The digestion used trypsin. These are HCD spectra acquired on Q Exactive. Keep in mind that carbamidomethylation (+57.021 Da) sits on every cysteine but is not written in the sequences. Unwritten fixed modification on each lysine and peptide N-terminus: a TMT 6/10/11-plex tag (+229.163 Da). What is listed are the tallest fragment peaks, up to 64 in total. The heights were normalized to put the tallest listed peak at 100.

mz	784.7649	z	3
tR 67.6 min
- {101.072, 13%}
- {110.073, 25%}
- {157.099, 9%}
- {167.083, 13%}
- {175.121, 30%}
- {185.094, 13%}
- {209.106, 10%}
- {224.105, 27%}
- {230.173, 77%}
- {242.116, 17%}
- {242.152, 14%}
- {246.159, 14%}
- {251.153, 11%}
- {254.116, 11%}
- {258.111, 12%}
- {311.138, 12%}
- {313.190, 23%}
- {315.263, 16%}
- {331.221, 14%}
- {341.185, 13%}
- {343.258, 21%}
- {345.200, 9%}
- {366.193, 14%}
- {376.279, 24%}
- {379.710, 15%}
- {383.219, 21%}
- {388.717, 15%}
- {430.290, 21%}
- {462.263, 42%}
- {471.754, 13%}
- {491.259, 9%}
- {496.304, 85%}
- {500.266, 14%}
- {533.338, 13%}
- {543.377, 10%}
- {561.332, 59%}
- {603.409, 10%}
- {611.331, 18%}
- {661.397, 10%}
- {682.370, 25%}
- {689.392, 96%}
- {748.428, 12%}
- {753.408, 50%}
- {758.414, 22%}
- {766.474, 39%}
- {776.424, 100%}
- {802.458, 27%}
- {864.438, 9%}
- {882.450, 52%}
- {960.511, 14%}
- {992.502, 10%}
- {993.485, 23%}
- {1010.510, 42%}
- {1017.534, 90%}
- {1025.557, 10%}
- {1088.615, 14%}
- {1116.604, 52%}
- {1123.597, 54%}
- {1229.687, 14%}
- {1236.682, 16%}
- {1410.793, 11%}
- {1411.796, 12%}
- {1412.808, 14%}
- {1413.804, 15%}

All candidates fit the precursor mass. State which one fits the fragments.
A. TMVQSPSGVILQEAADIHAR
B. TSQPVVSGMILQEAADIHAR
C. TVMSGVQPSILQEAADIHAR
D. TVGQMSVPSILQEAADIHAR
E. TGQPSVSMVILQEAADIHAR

A
The number of matched b and y ions is 20 for A, 14 for B, 16 for C, 15 for D and 15 for E.

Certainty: high
Fragment assignments: b5 776.424 | b4 689.392 | b8 1017.534 | y4 496.304 | whole tag 230.173 | b3 561.332 | y10 1123.597 | b9 1116.604 | y8 882.450 | y7 753.408 | b2 462.263 | y9 1010.510 | y1 175.121 | int PSG-H2O 224.105 | Imm-H 110.073 | y6 682.370 | y9-NH3 993.485 | b5-H2O 758.414 | y3 383.219 | y5 611.331 | int PSG 242.116 | y11 1236.682 | int LQ 242.152 | b10 1229.687 | y2 246.159 | b7 960.511 | y3-NH3 366.193 | a9 1088.615 | b1 331.221 | int SP-H2O 167.083 | int PSGV 341.185 | Imm-Q 101.072 | int SP 185.094 | a3 533.338 | a5 748.428 | int QE 258.111 | int IH 251.153 | y9-H2O 992.502 | int HA 209.106 | a4 661.397 | int GV 157.099 | y8-H2O 864.438